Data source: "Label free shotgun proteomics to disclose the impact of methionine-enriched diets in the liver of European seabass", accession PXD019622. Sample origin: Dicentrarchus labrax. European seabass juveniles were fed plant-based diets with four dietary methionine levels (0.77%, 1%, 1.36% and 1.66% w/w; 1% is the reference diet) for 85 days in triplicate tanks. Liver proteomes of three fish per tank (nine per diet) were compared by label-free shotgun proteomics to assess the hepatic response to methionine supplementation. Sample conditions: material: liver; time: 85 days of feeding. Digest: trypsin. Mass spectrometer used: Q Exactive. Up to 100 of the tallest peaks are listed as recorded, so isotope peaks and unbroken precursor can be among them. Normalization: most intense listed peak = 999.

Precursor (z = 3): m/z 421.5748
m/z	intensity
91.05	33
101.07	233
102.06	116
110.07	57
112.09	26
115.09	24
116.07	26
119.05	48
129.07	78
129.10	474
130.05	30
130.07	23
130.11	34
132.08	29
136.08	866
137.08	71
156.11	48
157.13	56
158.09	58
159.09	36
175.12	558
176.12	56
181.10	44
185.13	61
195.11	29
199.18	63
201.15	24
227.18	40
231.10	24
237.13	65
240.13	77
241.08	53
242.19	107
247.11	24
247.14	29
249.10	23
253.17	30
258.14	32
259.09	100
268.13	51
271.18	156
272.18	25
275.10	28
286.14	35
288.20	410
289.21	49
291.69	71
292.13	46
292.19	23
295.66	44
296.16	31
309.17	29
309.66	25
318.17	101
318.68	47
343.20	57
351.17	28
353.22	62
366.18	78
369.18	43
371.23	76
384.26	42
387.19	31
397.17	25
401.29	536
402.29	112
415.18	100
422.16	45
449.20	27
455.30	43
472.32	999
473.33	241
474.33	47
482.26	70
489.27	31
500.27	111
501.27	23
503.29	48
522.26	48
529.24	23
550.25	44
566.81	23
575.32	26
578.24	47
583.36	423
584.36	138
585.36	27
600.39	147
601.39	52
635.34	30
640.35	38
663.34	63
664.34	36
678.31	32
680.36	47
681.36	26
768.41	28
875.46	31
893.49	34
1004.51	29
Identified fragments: y1 +R at 175.12 | y2 +I at 288.20 | y3 +L at 401.29 | y3^2+ at 201.15 | y4 +A at 472.32 | y5 +Q at 600.39 | y9^2+ at 575.32 | b2 +LK at 242.19 | b3 +E at 371.23 | b4 +E at 500.27 | b5 +Y at 663.34 | y1-NH3 at 158.09 | y2-NH3 at 271.18 | y3-NH3 at 384.26 | y4-NH3 at 455.30 | y5-NH3 at 583.36 | y7-NH3 at 875.46 | y8-NH3 at 1004.51 | y9-NH3^2+ at 566.81 | b3-H2O at 353.22 | b4-H2O at 482.26 | a5 at 635.34 | AL-CO internal at 157.13 | AL internal at 185.13 | LI-CO internal at 199.18 | LI internal at 227.18 | EE-CO internal at 231.10 | KE-H2O internal at 240.13 | EE-H2O internal at 241.08 | KE internal at 258.14 | EE internal at 259.09 | YQ internal at 292.13 | KEE-H2O internal at 369.18 | KEE internal at 387.19 | EEY internal at 422.16 | KEEY internal at 550.25 | immonium Q at 101.07 | immonium E at 102.06 | immonium R-NH3 at 112.09 | immonium Y at 136.08 | immonium Y 13C at 137.08 | y1 13C at 176.12 | y2-NH3 13C at 272.18 | y2 13C at 289.21 | y3 13C at 402.29 | y4 13C at 473.33 | y4 13C2 at 474.33 | b4 13C at 501.27 | y5-NH3 13C at 584.36 | y5-NH3 13C2 at 585.36 | y5 13C at 601.39 | b5 13C at 664.34
Top hit: LKEEYQALIR
Estimated probability: 0.99
Elemental formula: C57H95N15O17 | Theoretical neutral mass: 1261.7030 Da | Explained intensity: 74% | Cleavages seen: 9 of 9 | Taxon: Dicentrarchus labrax | Precursor neutral mass: 1261.703 Da